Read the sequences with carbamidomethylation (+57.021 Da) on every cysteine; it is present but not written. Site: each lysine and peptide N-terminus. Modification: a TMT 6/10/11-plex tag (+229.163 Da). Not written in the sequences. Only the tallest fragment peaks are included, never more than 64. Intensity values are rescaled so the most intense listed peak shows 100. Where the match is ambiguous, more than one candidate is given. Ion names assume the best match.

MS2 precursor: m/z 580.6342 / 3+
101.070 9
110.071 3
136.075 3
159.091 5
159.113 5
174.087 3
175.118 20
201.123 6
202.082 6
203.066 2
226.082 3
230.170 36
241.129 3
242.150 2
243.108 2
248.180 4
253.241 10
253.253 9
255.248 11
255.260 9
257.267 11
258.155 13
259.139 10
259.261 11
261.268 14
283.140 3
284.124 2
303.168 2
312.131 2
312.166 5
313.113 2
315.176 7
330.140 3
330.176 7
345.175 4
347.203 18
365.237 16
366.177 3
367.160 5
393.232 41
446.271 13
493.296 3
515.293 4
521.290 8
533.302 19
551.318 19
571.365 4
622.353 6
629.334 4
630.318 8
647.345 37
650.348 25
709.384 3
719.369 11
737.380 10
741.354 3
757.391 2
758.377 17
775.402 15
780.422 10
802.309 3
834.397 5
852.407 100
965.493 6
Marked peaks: 175.12 = y1; 347.20 = y3; 446.27 = y4; 533.30 = y5; 647.35 = y6; 775.40 = y7; 393.23 = b1; 650.35 = b3; 737.38 = b4; 852.41 = b5; 965.49 = b6; 258.16 = y2-18; 259.14 = y2-17; 330.18 = y3-17; 515.29 = y5-18; 629.33 = y6-18; 630.32 = y6-17; 757.39 = y7-18; 758.38 = y7-17; 719.37 = b4-18; 834.40 = b5-18; 365.24 = a1; 551.32 = a2; 622.35 = a3; 709.38 = a4; 174.09 = internal NS-28; 202.08 = internal NS; 203.07 = internal SD; 242.15 = internal LQ; 243.11 = internal QN; 312.13 = internal QNS-18; 330.14 = internal QNS; 101.07 = Imm-Q; 136.08 = Imm-Y; 159.09 = Imm-W; 230.17 = intact tag
Putative IDs:
1. YWASDLQNSVATR - confident
Mods: only the fixed ones; Formula: C74[13C]4H119N20[15N]O24; Intensity explained: 75%; Cleavages seen: 10 of 12; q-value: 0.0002; From protein: Long-chain-acyl-CoA dehydrogenase (MGAL_10B011038, A0A8B6FHR5); Taxon: Mytilus galloprovincialis; Measured neutral mass: 1738.881 Da

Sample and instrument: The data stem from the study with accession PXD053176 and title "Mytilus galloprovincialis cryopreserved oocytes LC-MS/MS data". Organism: Mytilus galloprovincialis. Recorded for this sample: material: oocytes; multiplexed conditions: seawater control, DMSO 1.5 M, ethylene glycol 1.5 M, each cryoprotectant with flash freezing or monitored slow freezing; fraction: 5. Digestion was done with trypsin. These spectra were measured on LTQ Orbitrap Elite.